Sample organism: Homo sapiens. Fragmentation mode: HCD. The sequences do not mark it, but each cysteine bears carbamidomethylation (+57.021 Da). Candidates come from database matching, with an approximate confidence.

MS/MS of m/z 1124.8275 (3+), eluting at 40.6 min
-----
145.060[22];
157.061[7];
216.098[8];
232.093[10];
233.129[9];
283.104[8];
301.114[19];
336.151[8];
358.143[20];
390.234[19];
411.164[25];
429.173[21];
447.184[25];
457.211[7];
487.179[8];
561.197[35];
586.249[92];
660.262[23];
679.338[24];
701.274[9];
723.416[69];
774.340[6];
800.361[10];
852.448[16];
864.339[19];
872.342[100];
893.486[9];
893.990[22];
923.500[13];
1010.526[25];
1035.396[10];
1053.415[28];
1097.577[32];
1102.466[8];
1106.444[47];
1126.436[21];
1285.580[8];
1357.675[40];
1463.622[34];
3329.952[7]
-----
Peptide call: SGSSQPMEVQEGYGFGSGDDPYSSAEPHVSGVK
Confidence: 0.90
Elemental formula: C143H210N38O55S; Theoretical neutral mass: 3371.4524 Da; Precursor mass error: +2.4 ppm; Matched intensity: 36%; Bond coverage: 9 of 32; Protein's organism: Homo sapiens; Precursor neutral mass: 3371.461 Da
Annotated peaks:
y4: 390.234
y7: 723.416
y8: 852.448
y9: 923.500
y10: 1010.526
y13: 1357.675
y13 2+: 679.338
b2: 145.060
b3: 232.093
b5: 447.184
b4-H2O: 301.114
b5-H2O: 429.173
int(PME): 358.143
int(PMEV): 457.211